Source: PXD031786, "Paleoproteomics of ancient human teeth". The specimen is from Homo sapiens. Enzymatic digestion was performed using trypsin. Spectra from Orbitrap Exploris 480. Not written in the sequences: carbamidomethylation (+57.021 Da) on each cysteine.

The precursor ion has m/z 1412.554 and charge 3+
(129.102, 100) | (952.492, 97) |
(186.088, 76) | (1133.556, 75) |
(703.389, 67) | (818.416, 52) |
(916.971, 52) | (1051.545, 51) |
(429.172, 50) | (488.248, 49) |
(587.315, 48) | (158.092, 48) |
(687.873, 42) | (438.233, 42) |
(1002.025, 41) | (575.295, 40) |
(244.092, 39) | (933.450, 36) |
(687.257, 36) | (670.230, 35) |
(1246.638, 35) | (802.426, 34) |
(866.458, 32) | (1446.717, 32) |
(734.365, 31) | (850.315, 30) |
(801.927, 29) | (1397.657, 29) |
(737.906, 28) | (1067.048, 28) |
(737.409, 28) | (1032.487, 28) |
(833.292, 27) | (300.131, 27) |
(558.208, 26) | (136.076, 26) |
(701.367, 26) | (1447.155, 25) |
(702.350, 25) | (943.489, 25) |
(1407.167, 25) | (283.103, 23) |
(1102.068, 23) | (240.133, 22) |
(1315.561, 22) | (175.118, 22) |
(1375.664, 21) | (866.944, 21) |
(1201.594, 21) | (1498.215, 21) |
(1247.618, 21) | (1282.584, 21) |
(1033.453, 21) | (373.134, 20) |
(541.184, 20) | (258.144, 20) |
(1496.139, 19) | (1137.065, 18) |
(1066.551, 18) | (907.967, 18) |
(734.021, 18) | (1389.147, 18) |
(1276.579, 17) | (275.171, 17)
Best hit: NANEEEYS(ph)IGS(ph)S(ph)S(ph)EESAEVATEEVKITVDDKHYQK
Certainty: 35%
Competing matches: NANEEEYS(ph)IGS(ph)S(ph)SEES(ph)AEVATEEVKITVDDKHYQK (15%); NANEEEYS(ph)IGS(ph)SS(ph)EES(ph)AEVATEEVKITVDDKHYQK (15%); NANEEEYS(ph)IGSS(ph)S(ph)EES(ph)AEVATEEVKITVDDKHYQK (15%)
Localization is not certain.
Protein match: Alpha-S2-casein (CSN1S2, P02663); Location: 61-95; Organism: Bos taurus
Peak labels (first sequence):
(129.102, 100) "y1-H2O" | (952.492, 97) "y16(2+)" |
(186.088, 76) "b2" | (1133.556, 75) "y9" |
(703.389, 67) "y5" | (818.416, 52) "y6" |
(916.971, 52) "y15(2+)" | (1051.545, 51) "?" |
(429.172, 50) "b4" | (488.248, 49) "?" |
(587.315, 48) "?" | (158.092, 48) "a2" |
(687.873, 42) "y11(2+)" | (438.233, 42) "y3" |
(1002.025, 41) "y17(2+)" | (575.295, 40) "y4" |
(244.092, 39) "internal NE" | (933.450, 36) "y7" |
(687.257, 36) "b6" | (670.230, 35) "b6-NH3" |
(1246.638, 35) "y10" | (802.426, 34) "y13(2+) M+1" |
(866.458, 32) "y14(2+)" | (1446.717, 32) "?" |
(734.365, 31) "?" | (850.315, 30) "b7" |
(801.927, 29) "y13(2+)" | (1397.657, 29) "?" |
(737.906, 28) "y12(2+) M+1" | (1067.048, 28) "y18(2+) M+1" |
(737.409, 28) "y12(2+)" | (1032.487, 28) "?" |
(833.292, 27) "b7-NH3" | (300.131, 27) "b3" |
(558.208, 26) "b5" | (136.076, 26) "imm Y" |
(701.367, 26) "?" | (1447.155, 25) "?" |
(702.350, 25) "?" | (943.489, 25) "y16-H2O(2+)" |
(1407.167, 25) "?" | (283.103, 23) "b3-NH3" |
(1102.068, 23) "y19(2+)" | (240.133, 22) "?" |
(1315.561, 22) "?" | (175.118, 22) "?" |
(1375.664, 21) "?" | (866.944, 21) "?" |
(1201.594, 21) "y21-NH3(2+)" | (1498.215, 21) "?" |
(1247.618, 21) "?" | (1282.584, 21) "?" |
(1033.453, 21) "?" | (373.134, 20) "internal NEE" |
(541.184, 20) "b5-NH3" | (258.144, 20) "y2-NH3" |
(1496.139, 19) "?" | (1137.065, 18) "y20-NH3(2+)" |
(1066.551, 18) "y18(2+)" | (907.967, 18) "y15-H2O(2+)" |
(734.021, 18) "?" | (1389.147, 18) "?" |
(1276.579, 17) "?" | (275.171, 17) "y2"